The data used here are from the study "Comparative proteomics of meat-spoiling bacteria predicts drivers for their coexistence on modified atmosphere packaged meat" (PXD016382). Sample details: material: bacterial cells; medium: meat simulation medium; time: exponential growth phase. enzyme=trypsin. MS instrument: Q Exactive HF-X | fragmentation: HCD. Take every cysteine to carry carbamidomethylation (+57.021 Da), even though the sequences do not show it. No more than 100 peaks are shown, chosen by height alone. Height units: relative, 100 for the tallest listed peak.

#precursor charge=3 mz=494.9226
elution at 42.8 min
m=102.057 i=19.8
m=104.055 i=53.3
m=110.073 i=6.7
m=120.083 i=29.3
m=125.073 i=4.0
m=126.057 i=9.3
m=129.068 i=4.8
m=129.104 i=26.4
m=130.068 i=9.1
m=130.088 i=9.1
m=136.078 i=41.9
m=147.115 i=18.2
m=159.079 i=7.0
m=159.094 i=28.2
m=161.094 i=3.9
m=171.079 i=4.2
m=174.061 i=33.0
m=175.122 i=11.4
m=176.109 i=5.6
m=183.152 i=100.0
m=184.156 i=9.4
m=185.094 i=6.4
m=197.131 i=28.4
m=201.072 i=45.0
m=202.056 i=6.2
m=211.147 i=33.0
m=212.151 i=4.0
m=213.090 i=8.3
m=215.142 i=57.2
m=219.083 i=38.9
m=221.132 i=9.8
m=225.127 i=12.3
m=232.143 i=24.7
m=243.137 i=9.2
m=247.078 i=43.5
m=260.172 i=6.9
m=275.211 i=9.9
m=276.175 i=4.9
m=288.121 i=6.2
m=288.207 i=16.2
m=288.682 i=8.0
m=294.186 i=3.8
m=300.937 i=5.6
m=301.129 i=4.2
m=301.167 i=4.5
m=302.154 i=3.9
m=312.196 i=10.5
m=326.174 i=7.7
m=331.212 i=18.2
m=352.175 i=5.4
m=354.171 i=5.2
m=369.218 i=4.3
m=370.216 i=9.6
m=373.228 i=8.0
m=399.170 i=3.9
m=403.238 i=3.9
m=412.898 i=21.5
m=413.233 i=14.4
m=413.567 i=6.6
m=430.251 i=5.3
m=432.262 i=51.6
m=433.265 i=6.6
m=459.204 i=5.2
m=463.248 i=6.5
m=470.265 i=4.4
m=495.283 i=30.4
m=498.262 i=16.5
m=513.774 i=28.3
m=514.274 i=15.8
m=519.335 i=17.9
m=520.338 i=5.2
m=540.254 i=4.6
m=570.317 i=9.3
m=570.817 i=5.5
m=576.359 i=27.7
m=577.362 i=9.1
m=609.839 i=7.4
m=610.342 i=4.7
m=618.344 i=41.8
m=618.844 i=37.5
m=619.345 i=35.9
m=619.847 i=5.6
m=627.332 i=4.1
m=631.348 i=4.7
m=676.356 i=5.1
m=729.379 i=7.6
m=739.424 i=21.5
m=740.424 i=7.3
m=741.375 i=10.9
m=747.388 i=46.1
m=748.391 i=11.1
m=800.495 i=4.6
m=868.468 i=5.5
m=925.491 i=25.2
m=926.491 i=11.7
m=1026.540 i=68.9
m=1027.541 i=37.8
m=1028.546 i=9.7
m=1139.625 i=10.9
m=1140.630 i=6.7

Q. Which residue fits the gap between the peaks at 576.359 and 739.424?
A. Spacing 163.065 -> tyrosine (Y), residue mass 163.063.

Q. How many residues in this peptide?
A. It contains 13 residues.

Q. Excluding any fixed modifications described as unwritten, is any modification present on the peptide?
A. The answer is no.

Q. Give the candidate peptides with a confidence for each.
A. MDPITGEYGPFKK
Confidence in the match: 99%

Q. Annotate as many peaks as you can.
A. 1026.54 -> y9 | 104.06 -> Imm-M | 247.08 -> b2 | 136.08 -> Imm-Y | 219.08 -> a2 | 1027.54 -> y9 iso1 | 120.08 -> Imm-F | 513.77 -> y9++ | 576.36 -> y5 | 129.10 -> y1-H2O | 925.49 -> y8 | 739.42 -> y6 | 412.90 -> y11+++ | 102.06 -> Imm-E | 147.12 -> y1 | 519.34 -> y4 | 498.26 -> int(PITGE) | 514.27 -> y9++ iso1 | 413.23 -> y11+++ iso1 | 926.49 -> y8 iso1 | 1139.63 -> y10 | 312.20 -> int(PIT) | 275.21 -> y2 | 1028.55 -> y9 iso2 | 370.22 -> y6++ | 570.32 -> y10++ | 577.36 -> y5 iso1 | 130.09 -> y1-NH3 | 373.23 -> int(PFK) | 288.68 -> y5++ | 326.17 -> int(DPI) | 609.84 -> y11-H2O++ | 740.42 -> y6 iso1 | 260.17 -> y4++ | 1140.63 -> y10 iso1 | 413.57 -> y11+++ iso2 | 463.25 -> y8++ | 288.12 -> int(TGE) | 868.47 -> y7 | 570.82 -> y10++ iso1 | 430.25 -> int(GPFK) | 520.34 -> y4 iso1 | 676.36 -> y12++ | 610.34 -> y11-H2O++ iso1 | 540.25 -> b5-H2O | 369.22 -> int(PITG) | 302.15 -> int(GPF) | 294.19 -> int(PIT-H2O)
Probable co-eluting peptide: EIEWTVGR, charge 2, m/z 495.26; its peaks: 175.12 -> y1 | 232.14 -> y2 | 243.14 -> b2 | 331.21 -> y3 | 432.26 -> y4 | 618.34 -> y5 | 747.39 -> y6